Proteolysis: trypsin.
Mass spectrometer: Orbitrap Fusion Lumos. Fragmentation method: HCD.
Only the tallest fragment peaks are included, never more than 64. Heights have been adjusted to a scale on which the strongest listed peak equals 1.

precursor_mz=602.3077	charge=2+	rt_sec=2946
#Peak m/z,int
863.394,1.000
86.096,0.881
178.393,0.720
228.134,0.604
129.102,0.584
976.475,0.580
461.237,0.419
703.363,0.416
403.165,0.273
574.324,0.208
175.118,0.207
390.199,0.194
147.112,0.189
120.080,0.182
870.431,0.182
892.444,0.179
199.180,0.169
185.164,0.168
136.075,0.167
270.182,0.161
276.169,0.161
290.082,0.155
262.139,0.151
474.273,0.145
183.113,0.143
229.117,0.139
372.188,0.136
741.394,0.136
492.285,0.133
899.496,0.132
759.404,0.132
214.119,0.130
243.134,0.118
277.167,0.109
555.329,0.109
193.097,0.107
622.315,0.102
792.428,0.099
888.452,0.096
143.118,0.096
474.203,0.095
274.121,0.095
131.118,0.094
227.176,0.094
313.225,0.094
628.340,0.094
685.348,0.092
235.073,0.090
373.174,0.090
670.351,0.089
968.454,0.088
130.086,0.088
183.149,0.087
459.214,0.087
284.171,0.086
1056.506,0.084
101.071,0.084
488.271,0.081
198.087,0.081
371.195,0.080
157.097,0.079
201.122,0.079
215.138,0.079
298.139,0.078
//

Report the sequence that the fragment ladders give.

For the precursor at m/z 602.3077 in charge state 2+, the neutral mass is 1202.601 Da.

y ladder, starting at 19.018 for water plus a proton, read from the C-terminus:
y1 147.112: +128.094 = K
y2 262.139: +115.027 = D
y3 390.199: +128.060 = Q
y4 461.237: +71.038 = A
y5 574.324: +113.087 = L/I
y6 703.363: +129.039 = E
y7 863.394: +160.031 = C(+57.02)
y8 976.475: +113.081 = L/I
The whole peptide (MH+) lies 227.13 above the last y ion, matching a gap (could be A + R, or L/I + N, or Q + V, in either order)

That gives (227.13 Da)LC[+57.0215]ELAQDK; these steps do not settle the rest. Mass does not tell L from I, so L stands for either.

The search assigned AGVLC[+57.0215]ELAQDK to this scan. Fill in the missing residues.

AGV weighs 227.127, for the gap of 227.13.
Peptide mass: 1202.597 Da (calculated).

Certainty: high, 99%
Fragment ions:
863.394  y7
86.096  imm. L/I
228.134  b3
129.102  y1-H2O
976.475  y8
461.237  y4
703.363  y6
403.165  int. LC[+57.0215]E
574.324  y5
390.199  y3
147.112  y1
270.182  int. GVL
290.082  int. C[+57.0215]E
262.139  y2
372.188  y3-H2O
243.134  int. EL
474.203  int. C[+57.0215]ELA
274.121  int. LC[+57.0215]
685.348  y6-H2O
373.174  y3-NH3
130.086  y1-NH3
101.071  a2
157.097  int. GV
215.138  int. EL-CO